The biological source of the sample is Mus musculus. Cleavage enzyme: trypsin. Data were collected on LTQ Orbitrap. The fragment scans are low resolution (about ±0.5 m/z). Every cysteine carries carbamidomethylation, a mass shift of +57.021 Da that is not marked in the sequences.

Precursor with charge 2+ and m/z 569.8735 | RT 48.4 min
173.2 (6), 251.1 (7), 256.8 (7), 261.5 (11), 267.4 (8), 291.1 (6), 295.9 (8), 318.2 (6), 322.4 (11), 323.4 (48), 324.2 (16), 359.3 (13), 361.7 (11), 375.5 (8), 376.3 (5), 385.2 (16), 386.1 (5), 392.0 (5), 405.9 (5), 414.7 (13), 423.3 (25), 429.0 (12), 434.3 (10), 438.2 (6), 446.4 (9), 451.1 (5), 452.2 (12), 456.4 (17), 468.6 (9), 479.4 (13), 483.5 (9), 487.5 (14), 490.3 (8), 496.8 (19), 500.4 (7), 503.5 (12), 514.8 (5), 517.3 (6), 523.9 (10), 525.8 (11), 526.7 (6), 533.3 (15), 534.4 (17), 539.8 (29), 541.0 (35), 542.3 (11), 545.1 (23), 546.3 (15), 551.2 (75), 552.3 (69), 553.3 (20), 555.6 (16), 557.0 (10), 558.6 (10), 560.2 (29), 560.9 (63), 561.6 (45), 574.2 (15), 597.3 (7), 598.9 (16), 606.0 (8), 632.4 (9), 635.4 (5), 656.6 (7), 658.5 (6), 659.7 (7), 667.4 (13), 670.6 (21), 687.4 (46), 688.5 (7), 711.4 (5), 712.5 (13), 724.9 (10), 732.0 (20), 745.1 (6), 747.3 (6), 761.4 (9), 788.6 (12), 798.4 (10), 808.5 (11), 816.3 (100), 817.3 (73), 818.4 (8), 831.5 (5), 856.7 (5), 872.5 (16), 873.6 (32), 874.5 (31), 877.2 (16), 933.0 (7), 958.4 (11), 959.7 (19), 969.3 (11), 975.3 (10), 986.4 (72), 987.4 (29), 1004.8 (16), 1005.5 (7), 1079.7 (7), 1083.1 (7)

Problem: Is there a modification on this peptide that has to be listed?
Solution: The answer is yes: a heavy SILAC label on R1 and a heavy SILAC label on K10.

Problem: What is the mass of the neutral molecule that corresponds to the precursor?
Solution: With 1.00728 as the proton mass, (m/z − 1.00728) × 2 = 1137.732 Da.

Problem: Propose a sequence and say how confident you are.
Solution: R[+6.0201]VLQALEGLK[+6.0201] (0.99)

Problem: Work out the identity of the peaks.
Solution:
816.3  b7
986.4  b9
560.9  prec-18^2+
323.4  y3
687.4  b6
873.6  b8
987.4  b9 iso1
574.2  b5
452.2  y4
434.3  y4-18
798.4  b7-18
688.5  b6 iso1
747.3  y7-17

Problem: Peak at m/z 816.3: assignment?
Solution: The ion b7 gives the peak at m/z 816.3; it corresponds to the first 7 residues (RVLQALE), charge 1+.

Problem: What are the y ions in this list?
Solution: y3 and y4.